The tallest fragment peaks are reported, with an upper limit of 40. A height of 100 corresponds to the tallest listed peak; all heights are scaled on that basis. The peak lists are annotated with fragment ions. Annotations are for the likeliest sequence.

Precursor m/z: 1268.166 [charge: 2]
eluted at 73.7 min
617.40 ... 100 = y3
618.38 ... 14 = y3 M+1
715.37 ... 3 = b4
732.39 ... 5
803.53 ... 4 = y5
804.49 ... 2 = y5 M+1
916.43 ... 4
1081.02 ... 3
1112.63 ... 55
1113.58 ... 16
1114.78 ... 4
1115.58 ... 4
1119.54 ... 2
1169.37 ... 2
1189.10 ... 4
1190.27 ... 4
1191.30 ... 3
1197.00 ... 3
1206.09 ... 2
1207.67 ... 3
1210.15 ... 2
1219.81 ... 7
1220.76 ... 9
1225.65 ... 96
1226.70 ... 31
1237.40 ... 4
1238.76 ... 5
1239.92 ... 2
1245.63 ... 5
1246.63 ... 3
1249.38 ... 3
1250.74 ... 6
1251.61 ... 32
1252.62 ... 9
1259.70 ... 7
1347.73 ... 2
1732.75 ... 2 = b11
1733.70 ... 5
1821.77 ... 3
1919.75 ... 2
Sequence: (+229.16)-SRLETMNQC(+125.05)WESVLQK(+229.16) [90%]
Share of listed intensity explained: 27%
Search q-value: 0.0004
Protein's organism: Mus musculus

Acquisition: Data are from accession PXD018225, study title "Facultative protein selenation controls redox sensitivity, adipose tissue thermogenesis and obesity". The sample analysed here came from Mus musculus. The digest was prepared with trypsin. Recorded with CID fragmentation (instrument: LTQ Orbitrap Velos). MS2 resolution: low (0.5 m/z tolerance).